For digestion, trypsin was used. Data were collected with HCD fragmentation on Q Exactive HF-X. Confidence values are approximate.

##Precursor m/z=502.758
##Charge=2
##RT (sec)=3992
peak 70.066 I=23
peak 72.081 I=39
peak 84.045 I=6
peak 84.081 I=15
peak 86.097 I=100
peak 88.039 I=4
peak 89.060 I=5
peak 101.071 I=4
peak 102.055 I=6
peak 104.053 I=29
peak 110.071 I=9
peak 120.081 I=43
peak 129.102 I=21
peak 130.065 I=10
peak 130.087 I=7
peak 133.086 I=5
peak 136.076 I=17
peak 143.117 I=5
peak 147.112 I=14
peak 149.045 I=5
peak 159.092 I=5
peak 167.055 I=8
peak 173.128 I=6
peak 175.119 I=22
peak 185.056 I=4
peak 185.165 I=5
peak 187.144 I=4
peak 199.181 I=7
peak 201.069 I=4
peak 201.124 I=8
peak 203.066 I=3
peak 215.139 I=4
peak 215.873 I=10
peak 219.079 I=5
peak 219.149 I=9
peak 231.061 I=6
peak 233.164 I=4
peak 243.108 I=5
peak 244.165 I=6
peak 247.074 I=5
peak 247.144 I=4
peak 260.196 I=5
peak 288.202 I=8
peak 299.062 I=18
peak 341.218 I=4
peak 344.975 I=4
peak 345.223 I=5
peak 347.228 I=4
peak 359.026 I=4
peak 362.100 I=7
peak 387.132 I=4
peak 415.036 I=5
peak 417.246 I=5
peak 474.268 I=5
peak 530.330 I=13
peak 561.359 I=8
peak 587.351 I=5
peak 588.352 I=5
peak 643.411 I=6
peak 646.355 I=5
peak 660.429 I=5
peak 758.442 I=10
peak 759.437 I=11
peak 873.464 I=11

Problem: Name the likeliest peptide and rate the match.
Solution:
1. MDDILELR, very strong

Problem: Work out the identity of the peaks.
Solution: imm E-H2O 84.045 | imm L/I 86.097 | imm D 88.039 | imm E 102.055 | imm M 104.053 | y1 175.119 | a2 219.079 | b2 247.074 | y2 288.202 | b3 362.100 | y3 417.246 | y4 530.330 | y5 643.411 | y6 758.442 | y7 873.464

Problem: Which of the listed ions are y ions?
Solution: y1, y2, y3, y4, y5, y6 and y7.